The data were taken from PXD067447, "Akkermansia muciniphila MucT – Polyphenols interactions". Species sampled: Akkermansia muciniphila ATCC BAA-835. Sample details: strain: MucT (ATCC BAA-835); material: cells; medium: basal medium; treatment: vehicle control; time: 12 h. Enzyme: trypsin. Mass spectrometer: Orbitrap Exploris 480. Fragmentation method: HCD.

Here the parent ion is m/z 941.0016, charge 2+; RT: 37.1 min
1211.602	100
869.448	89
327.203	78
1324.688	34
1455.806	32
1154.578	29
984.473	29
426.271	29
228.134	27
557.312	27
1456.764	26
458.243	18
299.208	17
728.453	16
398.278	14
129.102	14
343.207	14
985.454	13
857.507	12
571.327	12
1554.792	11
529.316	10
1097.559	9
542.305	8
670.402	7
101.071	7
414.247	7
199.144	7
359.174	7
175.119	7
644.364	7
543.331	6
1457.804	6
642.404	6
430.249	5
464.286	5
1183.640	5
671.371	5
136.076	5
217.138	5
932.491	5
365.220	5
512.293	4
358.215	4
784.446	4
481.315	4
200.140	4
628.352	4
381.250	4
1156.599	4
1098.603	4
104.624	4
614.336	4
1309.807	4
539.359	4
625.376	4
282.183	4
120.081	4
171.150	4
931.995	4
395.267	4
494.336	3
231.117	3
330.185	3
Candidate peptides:
#1 GGLVVMIGGLDPTEQAPAR: almost certain, 99%
Elemental formula: C81H137N23O26S
Monoisotopic mass: 1879.9826 Da
Mass error: +3.2 ppm
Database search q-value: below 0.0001
Protein: 2-succinyl-5-enolpyruvyl-6-hydroxy-3-cyclohexene-1-carboxylate synthase (menD, B2UPN5)
Neutral mass: 1879.989 Da
Order not shown by the fragments: G1-L3, P12-E14, P17-A18
Ions assigned: imm Q at 101.07, internal-VV-CO at 171.15, y1 at 175.12, internal-VV at 199.14, a3 at 200.14, b3 at 228.13, internal-VM at 231.12, a4 at 299.21, b4 at 327.20, internal-VVM at 330.19, y3 at 343.21, internal-MIGG at 359.17, a5 at 398.28, y4 at 414.25, b5 at 426.27, a6 at 529.32, y5 at 542.31, b6 at 557.31, a7 at 642.40, b7 at 670.40, b9 at 784.45, y8 at 869.45, parent-H2O++ at 932.00, parent-NH3++ at 932.49, y9 at 984.47, y10 at 1097.56, y11 at 1154.58, y12 at 1211.60, y13 at 1324.69, y15 at 1554.79